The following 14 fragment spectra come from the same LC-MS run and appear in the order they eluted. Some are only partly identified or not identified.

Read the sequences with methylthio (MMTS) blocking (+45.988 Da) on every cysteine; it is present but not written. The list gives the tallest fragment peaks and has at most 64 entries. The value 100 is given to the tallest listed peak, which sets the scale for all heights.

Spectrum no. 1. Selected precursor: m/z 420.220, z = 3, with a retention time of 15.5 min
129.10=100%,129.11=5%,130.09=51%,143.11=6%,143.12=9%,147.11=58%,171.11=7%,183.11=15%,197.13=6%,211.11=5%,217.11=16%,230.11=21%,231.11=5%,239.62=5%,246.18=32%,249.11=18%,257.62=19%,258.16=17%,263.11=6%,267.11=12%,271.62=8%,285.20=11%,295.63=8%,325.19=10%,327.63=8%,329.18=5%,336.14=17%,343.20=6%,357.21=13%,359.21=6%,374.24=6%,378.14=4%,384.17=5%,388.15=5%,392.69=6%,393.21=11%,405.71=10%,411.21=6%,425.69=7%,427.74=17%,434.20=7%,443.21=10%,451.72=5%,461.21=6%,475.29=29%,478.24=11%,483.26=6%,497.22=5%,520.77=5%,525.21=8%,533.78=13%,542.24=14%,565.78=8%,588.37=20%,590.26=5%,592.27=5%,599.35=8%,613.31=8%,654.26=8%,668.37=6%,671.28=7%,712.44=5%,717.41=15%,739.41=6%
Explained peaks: 129.10: y1-H2O+, 130.09: y1-NH3+, 147.11: y1+, 230.11: internal TQ, 246.18: y2+, 263.11: b4-NH3++, 267.11: internal EH, 271.62: b4++, 325.19: internal LTQ-H2O, 327.63: b5-NH3++, 329.18: internal TQV, 336.14: b5++, 343.20: internal LTQ, 357.21: y3-NH3+, 359.21: y6++, 374.24: y3+, 384.17: b6-NH3++, 388.15: b3-NH3+, 392.69: b6++, 427.74: y7++, 434.20: b7-H2O++, 443.21: b7++, 475.29: y4+, 478.24: b4-CH4SO+, 483.26: y8-H2O++, 525.21: b4-NH3+, 533.78: y9-CH4SO++, 542.24: b4+, 565.78: y9++, 588.37: y5+, 654.26: b5-NH3+, 671.28: b5+, 717.41: y6+
Rank 1: KM[+15.9949]EHELTQVK
Estimated probability: 99%
Other candidates: none found
Share of listed intensity explained: 69%
Bonds covered: 8 of 9
Measured neutral mass: 1257.638 Da
Order not shown by the fragments: M2-E3

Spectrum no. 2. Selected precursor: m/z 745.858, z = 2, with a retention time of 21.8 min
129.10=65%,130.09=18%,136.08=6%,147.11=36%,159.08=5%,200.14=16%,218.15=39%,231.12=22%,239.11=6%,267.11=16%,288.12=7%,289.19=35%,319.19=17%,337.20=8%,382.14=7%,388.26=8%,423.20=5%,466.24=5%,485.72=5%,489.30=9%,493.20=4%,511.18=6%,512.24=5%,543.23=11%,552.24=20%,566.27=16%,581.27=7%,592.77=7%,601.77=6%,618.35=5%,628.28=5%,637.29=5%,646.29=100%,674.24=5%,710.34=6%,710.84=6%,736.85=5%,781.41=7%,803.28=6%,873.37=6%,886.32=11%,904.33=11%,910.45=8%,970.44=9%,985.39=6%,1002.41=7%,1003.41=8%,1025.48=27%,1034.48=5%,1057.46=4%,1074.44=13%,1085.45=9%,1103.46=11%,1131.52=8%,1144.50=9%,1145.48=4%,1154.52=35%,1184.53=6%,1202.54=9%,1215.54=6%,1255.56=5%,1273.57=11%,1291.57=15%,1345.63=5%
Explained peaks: 129.10: y1-H2O+, 130.09: y1-NH3+, 136.08: Imm-Y, 147.11: y1+, 200.14: b2+, 218.15: y2+, 239.11: internal HE-CO, 267.11: internal HE, 289.19: y3+, 319.19: b3-H2O+, 337.20: b3+, 382.14: internal HED, 388.26: y4+, 466.24: b4+, 489.30: y5+, 493.20: b8-NH3++, 511.18: internal HEDE, 543.23: b9-H2O++, 552.24: b9++, 581.27: b5+, 592.77: b10-H2O++, 601.77: b10++, 618.35: y6+, 628.28: b11-H2O++, 637.29: b11++, 646.29: y11++, 710.34: y12++, 710.84: y12++ isotope, 736.85: precursor-H2O++, 781.41: y7+, 873.37: b7+, 910.45: y8+, 985.39: b8-NH3+, 1002.41: b8+, 1025.48: y9+, 1085.45: b9-H2O+, 1103.46: b9+, 1154.52: y10+, 1184.53: b10-H2O+, 1202.54: b10+, 1255.56: b11-H2O+, 1273.57: b11+, 1291.57: y11+
Rank 1: AKHEDEYETVAAK
Estimated probability: 99%
Other candidates: none found
Share of listed intensity explained: 79%
Bonds covered: 12 of 12
Measured neutral mass: 1489.701 Da
Order not shown by the fragments: none

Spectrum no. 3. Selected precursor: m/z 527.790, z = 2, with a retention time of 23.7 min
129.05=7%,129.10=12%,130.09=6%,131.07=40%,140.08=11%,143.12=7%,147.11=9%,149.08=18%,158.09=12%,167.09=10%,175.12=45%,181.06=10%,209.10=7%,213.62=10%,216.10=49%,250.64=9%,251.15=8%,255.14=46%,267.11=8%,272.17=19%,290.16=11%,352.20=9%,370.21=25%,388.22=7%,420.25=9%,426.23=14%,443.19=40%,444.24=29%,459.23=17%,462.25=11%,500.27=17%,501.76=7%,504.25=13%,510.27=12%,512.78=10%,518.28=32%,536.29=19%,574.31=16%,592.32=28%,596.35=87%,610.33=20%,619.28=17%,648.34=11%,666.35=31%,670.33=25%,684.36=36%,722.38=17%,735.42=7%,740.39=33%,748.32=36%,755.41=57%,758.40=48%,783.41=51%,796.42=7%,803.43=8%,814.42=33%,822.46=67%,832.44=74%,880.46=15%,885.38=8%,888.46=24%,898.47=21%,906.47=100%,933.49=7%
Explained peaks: 158.09: y1-NH3+, 175.12: y1+, 216.10: b2+, 255.14: y2-NH3+, 272.17: y2+, 420.25: y7++, 459.23: b4+, 596.35: y5+, 670.33: b6+, 735.42: y6-NH3+, 755.41: a7+, 783.41: b7+, 822.46: y7-NH3+, 880.46: b8+
Rank 1: SQSRPNLPR
Estimated probability: 95%
Other candidates: none found
Share of listed intensity explained: 34%
Bonds covered: 5 of 8
Measured neutral mass: 1053.565 Da
Order not shown by the fragments: S1-Q2, S3-R4, P5-N6

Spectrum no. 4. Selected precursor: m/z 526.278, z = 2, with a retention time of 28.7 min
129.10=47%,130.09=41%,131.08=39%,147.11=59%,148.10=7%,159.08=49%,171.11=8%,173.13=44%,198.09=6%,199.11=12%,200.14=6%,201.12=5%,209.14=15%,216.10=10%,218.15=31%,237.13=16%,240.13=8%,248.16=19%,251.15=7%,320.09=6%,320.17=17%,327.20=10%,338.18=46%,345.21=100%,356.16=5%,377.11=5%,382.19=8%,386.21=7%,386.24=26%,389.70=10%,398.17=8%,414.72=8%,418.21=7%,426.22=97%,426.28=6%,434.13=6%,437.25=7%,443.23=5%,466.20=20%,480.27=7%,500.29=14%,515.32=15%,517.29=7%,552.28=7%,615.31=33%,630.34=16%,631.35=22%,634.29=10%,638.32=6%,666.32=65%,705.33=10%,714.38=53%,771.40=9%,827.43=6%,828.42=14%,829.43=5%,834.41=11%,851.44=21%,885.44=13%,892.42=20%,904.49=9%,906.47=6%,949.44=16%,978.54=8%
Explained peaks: 129.10: y1-H2O+, 130.09: y1-NH3+, 147.11: y1+, 173.13: a2+, 200.14: y2-H2O+, 201.12: b2+, 209.14: internal HV-CO, 218.15: y2+, 237.13: internal HV, 240.13: internal PAA, 251.15: internal LH, 320.17: b3-H2O+, 338.18: b3+, 382.19: b7++, 386.24: y4+, 398.17: internal DNPA, 426.22: y8++, 437.25: b4+, 466.20: internal HVDN, 500.29: y5+, 552.28: b5+, 615.31: y6+, 638.32: a6+, 666.32: b6+, 714.38: y7+, 834.41: b8+, 851.44: y8+
Rank 1: SLHVDNPAAK
Estimated probability: 99%
Other candidates: none found
Share of listed intensity explained: 58%
Bonds covered: 8 of 9
Measured neutral mass: 1050.541 Da
Order not shown by the fragments: S1-L2
Probably mixed in: TGGGM[+15.9949]DGLPTK (2+, m/z 525.25): 159.08: b2+, 216.10: b3+, 248.16: y2+, 345.21: y3+, 515.32: y5+, 630.34: y6+

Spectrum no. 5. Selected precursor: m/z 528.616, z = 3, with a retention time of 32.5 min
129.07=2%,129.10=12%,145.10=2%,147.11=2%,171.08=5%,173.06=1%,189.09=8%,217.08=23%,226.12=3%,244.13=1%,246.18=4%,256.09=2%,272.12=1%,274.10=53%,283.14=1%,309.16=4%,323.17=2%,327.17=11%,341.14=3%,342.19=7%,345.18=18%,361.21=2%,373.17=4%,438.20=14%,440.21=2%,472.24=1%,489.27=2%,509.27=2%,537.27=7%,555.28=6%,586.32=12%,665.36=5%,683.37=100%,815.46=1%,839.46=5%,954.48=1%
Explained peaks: 129.10: y1-H2O+, 147.11: y1+, 246.18: y2+, 309.16: b4-H2O+, 327.17: b4+, 815.46: y8+
Rank 1: TPGAAASAAAGATDKPVK
Estimated probability: 60%
Other candidates: none found
Measured neutral mass: 1582.826 Da
Probably mixed in: TDGVPPQDVK (2+, m/z 528.27): 217.08: b2+, 274.10: b3+, 361.21: y3+, 373.17: b4+, 489.27: y4+, 586.32: y5+, 683.37: y6+, 839.46: y8+, 954.48: y9+

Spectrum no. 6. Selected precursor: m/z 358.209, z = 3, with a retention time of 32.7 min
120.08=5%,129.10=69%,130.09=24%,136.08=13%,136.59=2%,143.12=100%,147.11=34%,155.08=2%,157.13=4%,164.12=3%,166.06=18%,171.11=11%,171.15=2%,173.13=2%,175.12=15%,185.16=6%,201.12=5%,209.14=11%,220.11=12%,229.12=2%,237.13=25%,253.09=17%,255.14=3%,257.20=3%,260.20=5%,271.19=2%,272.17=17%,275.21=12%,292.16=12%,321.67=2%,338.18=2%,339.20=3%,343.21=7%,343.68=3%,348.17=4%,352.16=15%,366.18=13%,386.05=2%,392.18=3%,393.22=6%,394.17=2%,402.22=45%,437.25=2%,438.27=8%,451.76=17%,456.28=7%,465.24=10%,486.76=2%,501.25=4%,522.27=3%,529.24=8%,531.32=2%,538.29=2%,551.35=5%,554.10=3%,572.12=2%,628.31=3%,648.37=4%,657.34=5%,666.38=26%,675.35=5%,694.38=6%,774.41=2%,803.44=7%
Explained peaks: 129.10: y1-H2O+, 130.09: y1-NH3+, 136.08: Imm-Y, 143.12: a2+, 147.11: y1+, 171.11: b2+, 201.12: internal DI-CO, 209.14: internal VH-CO, 229.12: internal DI, 237.13: internal VH, 253.09: internal HD, 257.20: y2-H2O+, 275.21: y2+, 292.16: internal YK, 339.20: y8+++, 352.16: internal VHD, 366.18: internal HDI, 392.18: internal DIY, 393.22: y6-H2O++, 402.22: y6++, 438.27: y3+, 451.76: y7++, 465.24: internal LVHD, 522.27: b5+, 529.24: internal HDIY, 551.35: y4+, 648.37: y5-H2O+, 666.38: y5+, 803.44: y6+
Rank 1: GLVHDIYKK
Estimated probability: 99%
Other candidates: none found
Share of listed intensity explained: 76%
Bonds covered: 8 of 8
Measured neutral mass: 1071.605 Da
Order not shown by the fragments: none

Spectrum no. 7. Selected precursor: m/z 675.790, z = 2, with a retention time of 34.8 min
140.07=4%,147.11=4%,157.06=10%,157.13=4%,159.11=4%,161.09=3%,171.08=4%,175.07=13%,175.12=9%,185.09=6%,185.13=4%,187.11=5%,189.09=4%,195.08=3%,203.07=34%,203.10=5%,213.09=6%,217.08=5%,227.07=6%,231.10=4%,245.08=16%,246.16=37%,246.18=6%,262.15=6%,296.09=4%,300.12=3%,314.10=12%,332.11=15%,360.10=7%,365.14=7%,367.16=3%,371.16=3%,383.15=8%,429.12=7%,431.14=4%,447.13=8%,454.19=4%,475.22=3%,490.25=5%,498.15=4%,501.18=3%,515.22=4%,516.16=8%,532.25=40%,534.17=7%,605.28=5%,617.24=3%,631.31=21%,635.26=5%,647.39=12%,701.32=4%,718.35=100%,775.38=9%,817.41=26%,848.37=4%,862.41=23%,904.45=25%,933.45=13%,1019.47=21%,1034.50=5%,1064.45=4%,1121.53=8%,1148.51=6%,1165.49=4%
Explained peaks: 159.11: internal SV-CO, 175.07: a2+, 175.12: y1+, 187.11: internal SV, 203.07: b2+, 217.08: internal DE-CO, 227.07: internal DE-H2O, 245.08: internal DE, 246.16: y2+, 314.10: b3-H2O+, 332.11: b3+, 360.10: internal DED, 429.12: b4-H2O+, 447.13: b4+, 475.22: y4+, 515.22: y5-NH3+, 516.16: b5-H2O+, 532.25: y5+, 534.17: b5+, 631.31: y6+, 701.32: y7-NH3+, 718.35: y7+, 817.41: y8+, 904.45: y9+, 1019.47: y10+, 1148.51: y11+
Rank 1: SDEDSVSVGNDAR
Estimated probability: 99%
Other candidates: none found
Share of listed intensity explained: 67%
Bonds covered: 10 of 12
Measured neutral mass: 1349.565 Da
Order not shown by the fragments: S1-D2, N10-D11

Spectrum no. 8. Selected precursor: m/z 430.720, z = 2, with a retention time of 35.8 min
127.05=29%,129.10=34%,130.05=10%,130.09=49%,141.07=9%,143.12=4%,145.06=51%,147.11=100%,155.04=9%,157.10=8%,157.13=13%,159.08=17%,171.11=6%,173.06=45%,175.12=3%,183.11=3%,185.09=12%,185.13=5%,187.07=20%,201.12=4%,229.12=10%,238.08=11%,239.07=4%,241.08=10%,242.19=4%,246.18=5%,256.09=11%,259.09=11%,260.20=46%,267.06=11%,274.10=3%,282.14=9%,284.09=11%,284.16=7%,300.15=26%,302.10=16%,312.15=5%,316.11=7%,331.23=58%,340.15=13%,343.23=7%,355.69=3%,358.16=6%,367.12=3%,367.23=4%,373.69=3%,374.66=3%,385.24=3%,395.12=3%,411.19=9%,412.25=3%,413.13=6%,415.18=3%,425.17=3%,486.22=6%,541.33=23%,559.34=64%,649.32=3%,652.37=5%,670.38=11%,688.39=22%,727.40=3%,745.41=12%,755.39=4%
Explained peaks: 129.10: y1-H2O+, 130.09: y1-NH3+, 143.12: internal VA-CO, 145.06: a2+, 147.11: y1+, 155.04: b2-H2O+, 157.13: internal AI-CO, 159.08: internal GE-CO, 171.11: internal VA, 173.06: b2+, 185.13: internal AI, 187.07: internal GE, 201.12: internal EV-CO, 229.12: internal EV, 241.08: internal EE-H2O, 242.19: y2-H2O+, 259.09: internal EE, 260.20: y2+, 274.10: a3+, 282.14: internal EVA-H2O, 284.09: b3-H2O+, 300.15: internal EVA, 302.10: b3+, 316.11: internal GEE, 331.23: y3+, 340.15: internal EEV-H2O, 358.16: internal EEV, 413.13: b4-H2O+, 415.18: internal GEEV, 541.33: y5-H2O+, 559.34: y5+, 670.38: y6-H2O+, 688.39: y6+, 727.40: y7-H2O+, 745.41: y7+
Rank 1: DGEEVAIK
Estimated probability: 99%
Other candidates: none found
Share of listed intensity explained: 79%
Bonds covered: 6 of 7
Measured neutral mass: 859.425 Da
Order not shown by the fragments: E4-V5

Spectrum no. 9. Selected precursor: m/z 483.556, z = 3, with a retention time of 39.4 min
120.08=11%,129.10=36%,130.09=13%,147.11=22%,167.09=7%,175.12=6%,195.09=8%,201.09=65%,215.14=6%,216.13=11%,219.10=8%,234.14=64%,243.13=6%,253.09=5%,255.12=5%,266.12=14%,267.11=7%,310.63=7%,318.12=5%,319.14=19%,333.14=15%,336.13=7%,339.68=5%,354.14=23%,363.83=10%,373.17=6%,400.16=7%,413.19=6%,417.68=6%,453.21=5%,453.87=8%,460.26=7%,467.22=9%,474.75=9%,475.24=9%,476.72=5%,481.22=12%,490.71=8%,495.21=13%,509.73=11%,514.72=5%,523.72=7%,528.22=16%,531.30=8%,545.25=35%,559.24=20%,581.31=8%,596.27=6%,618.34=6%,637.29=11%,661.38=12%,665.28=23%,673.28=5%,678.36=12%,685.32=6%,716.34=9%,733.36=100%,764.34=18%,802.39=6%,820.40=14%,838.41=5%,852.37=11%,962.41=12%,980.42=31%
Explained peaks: 120.08: Imm-F, 201.09: y2-H2O+, 219.10: y2+, 266.12: b3+, 333.14: b6++, 336.13: internal SEH-H2O, 354.14: internal SEH, 400.16: internal HFD, 413.19: b4+, 453.21: internal HVSE, 467.22: internal SEHI, 490.71: b9++, 509.73: y9-H2O++, 528.22: b5+, 559.24: b10++, 637.29: a6+, 665.28: b6+, 685.32: y6+, 764.34: b7+, 962.41: b9-H2O+, 980.42: b9+
Rank 1: AGHFDHVSEHIEA
Estimated probability: 99%
Other candidates: none found
Share of listed intensity explained: 36%
Bonds covered: 8 of 12
Measured neutral mass: 1447.646 Da
Order not shown by the fragments: A1-H3, S8-E9, E12-A13

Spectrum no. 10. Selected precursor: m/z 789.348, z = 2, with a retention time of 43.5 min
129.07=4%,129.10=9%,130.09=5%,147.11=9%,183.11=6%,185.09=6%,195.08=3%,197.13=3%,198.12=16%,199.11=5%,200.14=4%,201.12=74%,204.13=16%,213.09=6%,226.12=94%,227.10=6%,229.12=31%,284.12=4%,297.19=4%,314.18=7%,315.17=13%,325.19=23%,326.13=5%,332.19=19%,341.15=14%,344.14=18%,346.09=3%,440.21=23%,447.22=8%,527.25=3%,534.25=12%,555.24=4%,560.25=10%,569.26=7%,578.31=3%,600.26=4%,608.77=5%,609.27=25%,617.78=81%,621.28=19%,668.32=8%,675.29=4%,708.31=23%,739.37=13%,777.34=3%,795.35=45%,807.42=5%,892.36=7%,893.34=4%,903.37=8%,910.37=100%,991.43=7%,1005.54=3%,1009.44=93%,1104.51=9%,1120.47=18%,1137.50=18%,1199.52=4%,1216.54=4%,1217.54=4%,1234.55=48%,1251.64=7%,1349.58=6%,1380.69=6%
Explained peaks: 129.10: y1-H2O+, 130.09: y1-NH3+, 147.11: y1+, 185.09: internal DP-CO, 198.12: internal PQ-CO, 201.12: a2+, 204.13: y2+, 213.09: internal DP, 226.12: internal PQ, 229.12: b2+, 314.18: y3-H2O+, 315.17: y3-NH3+, 325.19: internal PQV, 326.13: b3-H2O+, 332.19: y3+, 341.15: internal DPQ, 344.14: b3+, 440.21: internal DPQV, 447.22: y4+, 527.25: internal PQVDS, 534.25: y5+, 560.25: y11-H2O++, 569.26: b5+, 608.77: y12-H2O++, 609.27: y12-NH3++, 617.78: y12++, 621.28: y6+, 668.32: b6+, 675.29: y13++, 708.31: y7+, 777.34: y8-H2O+, 795.35: y8+, 892.36: y9-H2O+, 893.34: y9-NH3+, 910.37: y9+, 991.43: y10-H2O+, 1009.44: y10+, 1120.47: y11-NH3+, 1137.50: y11+, 1216.54: y12-H2O+, 1217.54: y12-H2O+ isotope, 1234.55: y12+, 1349.58: y13+
Rank 1: DLDPQVDSSSSDQGK
Estimated probability: 99%
Other candidates: none found
Share of listed intensity explained: 90%
Bonds covered: 13 of 14
Measured neutral mass: 1576.681 Da
Order not shown by the fragments: D1-L2

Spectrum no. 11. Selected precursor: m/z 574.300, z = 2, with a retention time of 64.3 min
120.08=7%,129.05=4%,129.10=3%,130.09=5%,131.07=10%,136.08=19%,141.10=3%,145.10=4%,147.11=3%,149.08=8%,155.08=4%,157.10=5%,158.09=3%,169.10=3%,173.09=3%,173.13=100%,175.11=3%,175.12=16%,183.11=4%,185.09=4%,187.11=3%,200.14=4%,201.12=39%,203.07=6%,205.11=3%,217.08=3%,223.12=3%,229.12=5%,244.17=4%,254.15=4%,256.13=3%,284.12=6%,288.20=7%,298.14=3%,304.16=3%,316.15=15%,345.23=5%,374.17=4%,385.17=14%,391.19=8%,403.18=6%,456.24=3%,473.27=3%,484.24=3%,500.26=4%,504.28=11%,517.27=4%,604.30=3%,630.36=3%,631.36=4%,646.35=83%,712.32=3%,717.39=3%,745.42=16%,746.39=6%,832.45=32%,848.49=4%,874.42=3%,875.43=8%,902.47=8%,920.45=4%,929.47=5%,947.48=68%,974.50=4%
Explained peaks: 158.09: y1-NH3+, 169.10: internal SV-H2O, 173.13: a2+, 175.12: y1+, 183.11: b2-H2O+, 187.11: internal SV, 201.12: b2+, 203.07: internal DS, 217.08: internal SE, 229.12: internal LD, 298.14: b3-H2O+, 304.16: y2+, 316.15: b3+, 374.17: y3-NH3+, 385.17: b4-H2O+, 391.19: y3+, 403.18: b4+, 484.24: b5-H2O+, 504.28: y4+, 646.35: y6+, 745.42: y7+, 832.45: y8+, 929.47: y9-H2O+, 947.48: y9+
Rank 1: SLDSVAALSER
Estimated probability: 99%
Other candidates: none found
Share of listed intensity explained: 70%
Bonds covered: 8 of 10
Measured neutral mass: 1146.585 Da
Order not shown by the fragments: S1-L2

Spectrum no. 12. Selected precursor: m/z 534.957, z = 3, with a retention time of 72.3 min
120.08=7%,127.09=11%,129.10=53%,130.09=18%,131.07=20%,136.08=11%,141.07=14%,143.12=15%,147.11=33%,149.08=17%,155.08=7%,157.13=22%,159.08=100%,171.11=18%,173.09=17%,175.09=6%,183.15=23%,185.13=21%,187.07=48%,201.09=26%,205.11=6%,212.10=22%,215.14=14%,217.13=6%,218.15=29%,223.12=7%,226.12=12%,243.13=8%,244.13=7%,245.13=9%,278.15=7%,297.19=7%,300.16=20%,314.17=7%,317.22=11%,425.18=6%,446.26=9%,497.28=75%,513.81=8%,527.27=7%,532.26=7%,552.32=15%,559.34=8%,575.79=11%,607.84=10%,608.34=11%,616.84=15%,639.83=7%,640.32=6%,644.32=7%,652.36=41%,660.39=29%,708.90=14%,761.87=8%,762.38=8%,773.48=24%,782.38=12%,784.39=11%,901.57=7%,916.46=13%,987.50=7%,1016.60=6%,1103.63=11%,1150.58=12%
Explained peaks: 129.10: y1-H2O+, 130.09: y1-NH3+, 143.12: internal VA-CO, 147.11: y1+, 157.13: internal AL-CO, 159.08: a2+, 171.11: internal VA, 173.09: internal AE-CO, 185.13: internal AL, 187.07: b2+, 201.09: internal AE, 215.14: internal IT, 218.15: y2+, 243.13: internal LE, 244.13: internal DK, 300.16: b3+, 314.17: internal LAE, 317.22: y3+, 446.26: y4+, 552.32: y10++, 559.34: y5+, 607.84: y11-H2O++, 608.34: y11-H2O++ isotope, 616.84: y11++, 652.36: y12++, 660.39: y6+, 708.90: y13++, 773.48: y7+, 901.57: y8+, 1016.60: y9+, 1103.63: y10+
Rank 1: DALAESDKITLEVAK
Estimated probability: 99%
Other candidates: none found
Share of listed intensity explained: 63%
Bonds covered: 13 of 14
Measured neutral mass: 1601.849 Da
Order not shown by the fragments: D1-A2

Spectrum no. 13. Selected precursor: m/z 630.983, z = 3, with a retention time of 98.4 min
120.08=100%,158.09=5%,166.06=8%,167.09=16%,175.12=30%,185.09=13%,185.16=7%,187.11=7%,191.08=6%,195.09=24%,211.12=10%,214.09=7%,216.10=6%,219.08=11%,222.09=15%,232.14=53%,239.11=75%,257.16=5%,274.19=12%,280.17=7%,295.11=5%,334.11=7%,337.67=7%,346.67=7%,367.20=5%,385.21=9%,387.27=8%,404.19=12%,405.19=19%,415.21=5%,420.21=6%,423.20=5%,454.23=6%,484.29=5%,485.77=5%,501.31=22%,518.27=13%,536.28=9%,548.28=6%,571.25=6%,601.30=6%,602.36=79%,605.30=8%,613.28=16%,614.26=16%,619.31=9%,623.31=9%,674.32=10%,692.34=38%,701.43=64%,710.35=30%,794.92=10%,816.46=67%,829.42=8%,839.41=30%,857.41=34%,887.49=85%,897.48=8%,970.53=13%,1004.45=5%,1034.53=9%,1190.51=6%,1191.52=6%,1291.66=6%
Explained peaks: 120.08: Imm-F, 158.09: y1-NH3+, 175.12: y1+, 185.09: internal PS, 191.08: internal M[+15.9949]A-CO, 211.12: a2+, 216.10: internal TN, 219.08: internal M[+15.9949]A, 239.11: b2+, 257.16: y2-NH3+, 274.19: y2+, 295.11: internal FM[+15.9949], 334.11: internal M[+15.9949]AD, 346.67: b7-H2O++, 385.21: internal PSIS, 387.27: y3+, 405.19: b4-H2O+, 420.21: b8-H2O++, 423.20: b4+, 484.29: y4-NH3+, 501.31: y4+, 518.27: b5-H2O+, 536.28: b5+, 602.36: y5+, 605.30: b6-H2O+, 619.31: internal PSISSF, 623.31: b6+, 692.34: b7-H2O+, 701.43: y6+, 710.35: b7+, 816.46: y7+, 829.42: a8+, 839.41: b8-H2O+, 857.41: b8+, 887.49: y8+, 970.53: y9-CH4SO+, 1004.45: b9+, 1034.53: y9+, 1190.51: b11+, 1191.52: b11+ isotope, 1291.66: y12-CH4SO+
Rank 1: THPSISSFM[+15.9949]ADVTNLVR
Estimated probability: 99%
Other candidates: none found
Share of listed intensity explained: 77%
Bonds covered: 14 of 16
Measured neutral mass: 1889.927 Da
Order not shown by the fragments: T1-H2, P3-S4

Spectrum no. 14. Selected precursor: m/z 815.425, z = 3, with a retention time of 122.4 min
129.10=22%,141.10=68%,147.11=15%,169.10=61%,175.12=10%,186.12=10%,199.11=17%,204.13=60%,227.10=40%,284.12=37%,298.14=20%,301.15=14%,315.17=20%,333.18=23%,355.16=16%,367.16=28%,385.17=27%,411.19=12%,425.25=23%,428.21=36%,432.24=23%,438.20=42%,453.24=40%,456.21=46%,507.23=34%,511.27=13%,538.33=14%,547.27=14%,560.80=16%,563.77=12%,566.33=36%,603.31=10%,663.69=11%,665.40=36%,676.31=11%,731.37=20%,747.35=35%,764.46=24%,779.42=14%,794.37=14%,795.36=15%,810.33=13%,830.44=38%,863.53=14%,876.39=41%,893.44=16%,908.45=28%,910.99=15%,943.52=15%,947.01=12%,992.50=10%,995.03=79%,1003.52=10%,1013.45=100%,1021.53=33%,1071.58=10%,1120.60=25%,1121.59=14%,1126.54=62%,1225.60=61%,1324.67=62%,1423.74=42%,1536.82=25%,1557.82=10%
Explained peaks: 129.10: y1-H2O+, 141.10: a2+, 147.11: y1+, 169.10: b2+, 186.12: y2-H2O+, 199.11: internal TP, 204.13: y2+, 227.10: internal PE, 284.12: internal PEG, 298.14: b3+, 315.17: y3-H2O+, 333.18: y3+, 355.16: b4+, 385.17: internal PEGT, 428.21: a5+, 432.24: y4+, 438.20: b5-H2O+, 453.24: internal PAGGGL, 456.21: b5+, 507.23: y9++, 547.27: y5+, 563.77: y10++, 676.31: y6+, 747.35: y7+, 795.36: b10+, 876.39: y8+, 908.45: b11+, 910.99: y18++, 995.03: y20++, 1003.52: b12-H2O+, 1013.45: y9+, 1021.53: b12+, 1120.60: b13+, 1126.54: y10+, 1225.60: y11+, 1324.67: y12+, 1423.74: y13+, 1536.82: y14+
Rank 1: APEGTPAGGGLLVVVIHEAEDVEGK
Estimated probability: 98%
Other candidates: none found
Share of listed intensity explained: 75%
Bonds covered: 20 of 24
Measured neutral mass: 2443.253 Da
Order not shown by the fragments: A1-P2, P6-A7

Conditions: The biological source of the sample is Marchantia polymorpha. The enzyme used for digestion was trypsin. Mass spectrometer: Orbitrap Exploris 480. Fragmentation method: HCD.